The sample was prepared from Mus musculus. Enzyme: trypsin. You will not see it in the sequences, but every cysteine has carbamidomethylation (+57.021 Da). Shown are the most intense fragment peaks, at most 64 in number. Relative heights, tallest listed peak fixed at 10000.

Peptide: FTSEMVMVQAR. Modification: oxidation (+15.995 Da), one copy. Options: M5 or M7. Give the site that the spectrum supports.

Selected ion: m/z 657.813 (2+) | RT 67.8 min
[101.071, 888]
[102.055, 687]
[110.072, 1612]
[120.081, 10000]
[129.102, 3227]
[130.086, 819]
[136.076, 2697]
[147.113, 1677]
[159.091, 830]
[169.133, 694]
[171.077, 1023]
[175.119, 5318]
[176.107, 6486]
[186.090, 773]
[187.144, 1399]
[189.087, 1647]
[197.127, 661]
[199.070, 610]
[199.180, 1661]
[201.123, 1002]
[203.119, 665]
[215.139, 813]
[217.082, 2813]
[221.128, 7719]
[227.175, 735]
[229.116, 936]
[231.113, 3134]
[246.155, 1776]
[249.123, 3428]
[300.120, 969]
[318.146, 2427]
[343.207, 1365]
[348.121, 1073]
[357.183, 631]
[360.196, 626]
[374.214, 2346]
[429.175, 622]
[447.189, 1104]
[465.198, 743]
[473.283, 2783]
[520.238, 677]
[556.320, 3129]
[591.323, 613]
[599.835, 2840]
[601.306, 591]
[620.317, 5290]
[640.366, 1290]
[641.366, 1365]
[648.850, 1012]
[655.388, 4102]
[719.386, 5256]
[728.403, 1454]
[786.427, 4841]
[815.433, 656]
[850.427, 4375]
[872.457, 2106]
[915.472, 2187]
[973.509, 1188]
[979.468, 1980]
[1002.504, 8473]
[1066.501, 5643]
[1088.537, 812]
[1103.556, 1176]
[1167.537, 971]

Site = M7; peptide = FTSEMVM(+15.99)VQAR. There is a fit between y6++ at 360.196, y5+ at 620.317 and y6+ at 719.386 and M7, and none between y6++ at 360.196, y5+ at 620.317 and y6+ at 719.386 and M5.

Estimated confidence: 99%
Peak annotations: {"F immonium": 120.081, "y9-CH4SO+": 1002.504, "a2+": 221.128, "y9+": 1066.501, "y1+": 175.119, "y5+": 620.317, "y6+": 719.386, "y7-CH4SO+": 786.427, "y7+": 850.427, "y6-CH4SO+": 655.388, "b2+": 249.123, "b2-H2O+": 231.113, "y5-CH4SO+": 556.320, "internal-SE": 217.082, "y4+": 473.283, "b3-H2O+": 318.146, "y3+": 374.214, "y8-CH4SO+": 915.472, "y8+": 979.468, "y2+": 246.155, "internal-TS": 189.087, "y10-CH4SO+": 1103.556, "b4-H2O+": 447.189, "internal-SEM": 348.121, "internal-TS-H2O": 171.077, "Q immonium": 101.071, "b4+": 465.198, "E immonium": 102.055, "y3-NH3+": 357.183, "y6++": 360.196, "internal-SE-H2O": 199.070}